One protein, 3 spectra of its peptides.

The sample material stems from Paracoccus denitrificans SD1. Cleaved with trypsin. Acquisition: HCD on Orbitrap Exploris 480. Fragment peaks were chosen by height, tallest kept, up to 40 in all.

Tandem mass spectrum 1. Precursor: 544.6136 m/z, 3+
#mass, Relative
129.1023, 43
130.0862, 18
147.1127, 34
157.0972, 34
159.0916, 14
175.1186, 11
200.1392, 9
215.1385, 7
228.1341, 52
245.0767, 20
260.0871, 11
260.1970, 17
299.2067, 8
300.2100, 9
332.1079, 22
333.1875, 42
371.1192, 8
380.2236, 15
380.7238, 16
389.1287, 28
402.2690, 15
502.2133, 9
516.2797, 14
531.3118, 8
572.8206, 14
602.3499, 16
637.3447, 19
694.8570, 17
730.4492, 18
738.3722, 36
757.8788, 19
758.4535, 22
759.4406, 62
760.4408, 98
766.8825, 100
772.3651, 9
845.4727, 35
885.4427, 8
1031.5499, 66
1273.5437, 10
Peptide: VGSDEIWDKAEAALK (prob. 0.99)
Annotated peaks: 129.10 a2, 130.09 y1-NH3, 147.11 y1, 157.10 b2, 159.09 imm W, 200.14 internal KA, 245.08 internal DE, 260.09 internal GSD, 260.20 y2, 332.11 internal SDE, 389.13 internal GSDE, 402.27 y4, 516.28 y9 2+, 531.31 y5, 572.82 y10 2+, 602.35 y6, 637.34 y11 2+, 694.86 y12 2+, 730.45 y7, 738.37 y13 2+, 757.88 y14-H2O 2+, 766.88 y14 2+, 845.47 y8, 1031.55 y9

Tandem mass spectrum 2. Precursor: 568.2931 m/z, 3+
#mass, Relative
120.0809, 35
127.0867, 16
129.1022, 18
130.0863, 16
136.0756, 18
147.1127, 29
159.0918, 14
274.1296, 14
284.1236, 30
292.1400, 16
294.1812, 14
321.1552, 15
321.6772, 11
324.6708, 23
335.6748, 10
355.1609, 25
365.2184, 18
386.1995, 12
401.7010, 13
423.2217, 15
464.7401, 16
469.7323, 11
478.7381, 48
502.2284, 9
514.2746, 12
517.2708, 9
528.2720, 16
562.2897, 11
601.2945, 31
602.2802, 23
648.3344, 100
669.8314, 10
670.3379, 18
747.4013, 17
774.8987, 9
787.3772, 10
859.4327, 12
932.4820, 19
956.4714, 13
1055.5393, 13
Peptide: GPHLQHTGQVPADAFK (prob. 0.99)
Annotated peaks: 120.08 imm F, 127.09 a2, 129.10 y1-H2O, 130.09 y1-NH3, 147.11 y1, 274.13 b3-H2O, 284.12 internal PAD, 292.14 b3, 294.18 y2, 324.67 y6 2+, 335.67 b6 2+, 355.16 internal PADA, 365.22 y3, 386.20 b7 2+, 469.73 b9-H2O 2+, 478.74 b9 2+, 502.23 internal PADAF, 517.27 y10 2+, 528.27 b10 2+, 562.29 precursor-H2O 3+, 648.33 y6, 669.83 b13 2+, 670.34 b6, 747.40 y7, 774.90 y14 2+, 932.48 y9, 956.47 b9, 1055.54 b10

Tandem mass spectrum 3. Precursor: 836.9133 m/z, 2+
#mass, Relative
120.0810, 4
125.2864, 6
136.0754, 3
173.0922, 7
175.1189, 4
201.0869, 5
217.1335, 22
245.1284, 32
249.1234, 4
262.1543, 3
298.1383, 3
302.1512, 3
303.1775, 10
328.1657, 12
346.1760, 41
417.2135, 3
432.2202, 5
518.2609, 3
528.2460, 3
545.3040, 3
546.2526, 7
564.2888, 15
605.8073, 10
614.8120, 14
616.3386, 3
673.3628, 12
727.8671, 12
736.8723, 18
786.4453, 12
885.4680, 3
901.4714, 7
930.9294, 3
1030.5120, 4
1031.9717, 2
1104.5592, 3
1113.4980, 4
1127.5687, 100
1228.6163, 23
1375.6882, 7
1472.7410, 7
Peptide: AEPFTPEDLGAIEQR (prob. 0.99)
Annotated peaks: 120.08 imm F, 173.09 a2, 175.12 y1, 201.09 b2, 217.13 internal PF-CO, 245.13 internal PF, 249.12 internal FT, 298.14 b3, 303.18 y2, 328.17 internal PFT-H2O, 346.18 internal PFT, 432.22 y3, 518.26 a5, 528.25 b5-H2O, 545.30 y4, 546.25 b5, 564.29 y10 2+, 605.81 y11-H2O 2+, 614.81 y11 2+, 616.34 y5, 673.36 y6, 727.87 y13-H2O 2+, 736.87 y13 2+, 786.45 y7, 901.47 y8, 1030.51 y9, 1127.57 y10, 1228.62 y11, 1375.69 y12, 1472.74 y13

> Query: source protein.
Threonine--tRNA ligase (thrS, A1B0M2).

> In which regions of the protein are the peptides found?
AEPFTPEDLGAIEQR (112-126), GPHLQHTGQVPADAFK (186-201), VGSDEIWDKAEAALK (438-452).

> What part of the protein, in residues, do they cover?
The peptides include 46 of the 648 residues of the protein (7%).